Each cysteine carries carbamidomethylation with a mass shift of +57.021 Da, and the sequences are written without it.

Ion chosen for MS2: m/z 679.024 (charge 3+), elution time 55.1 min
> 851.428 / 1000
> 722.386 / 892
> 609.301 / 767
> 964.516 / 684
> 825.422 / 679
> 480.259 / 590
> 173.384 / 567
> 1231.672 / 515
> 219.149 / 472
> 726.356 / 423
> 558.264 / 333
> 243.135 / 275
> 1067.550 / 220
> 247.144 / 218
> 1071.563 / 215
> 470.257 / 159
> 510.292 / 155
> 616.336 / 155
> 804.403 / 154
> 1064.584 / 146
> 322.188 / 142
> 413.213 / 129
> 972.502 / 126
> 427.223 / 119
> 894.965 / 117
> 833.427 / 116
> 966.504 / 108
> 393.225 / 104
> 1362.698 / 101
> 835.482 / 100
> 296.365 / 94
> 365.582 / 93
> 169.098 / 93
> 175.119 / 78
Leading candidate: FVPESLMPAVLELESAFR [99%]
Mods: none; Monoisotopic mass: 2034.0496 Da; Share of listed intensity explained: 73%; Protein's organism: Ferrimicrobium acidiphilum; Measured neutral mass: 2034.050 Da; Residues whose order the peaks leave open: F1-V2, P3-L6, P8-A9
Fragment assignments: 169.098 [internal PA], 175.119 [y1], 219.149 [a2], 243.135 [internal LE], 247.144 [b2], 322.188 [y2], 393.225 [y3], 427.223 [internal PESL], 480.259 [y4], 510.292 [internal PAVLE], 558.264 [internal PESLM], 609.301 [y5], 616.336 [y11++], 722.386 [y6], 804.403 [b7], 833.427 [y7-H2O], 851.428 [y7], 894.965 [y16++], 964.516 [y8], 972.502 [b9], 1071.563 [b10], 1231.672 [y11], 1362.698 [y12]

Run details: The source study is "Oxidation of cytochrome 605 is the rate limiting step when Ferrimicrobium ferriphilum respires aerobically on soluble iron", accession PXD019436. The material is from Ferrimicrobium acidiphilum DSM 19497. Cells lysed in 1% SDS with sonication, reduced with TCEP, alkylated with iodoacetamide, chloroform-methanol precipitated, trypsin digested, SepPak cleaned, basic reverse phase fractionated into 12 fractions; nano C18 LC on Orbitrap Fusion, DDA HCD. Conditions of this sample: strain: DSM 19497; material: cells. Proteolytic enzyme: trypsin. Acquisition details: instrument Orbitrap Fusion, fragmentation HCD.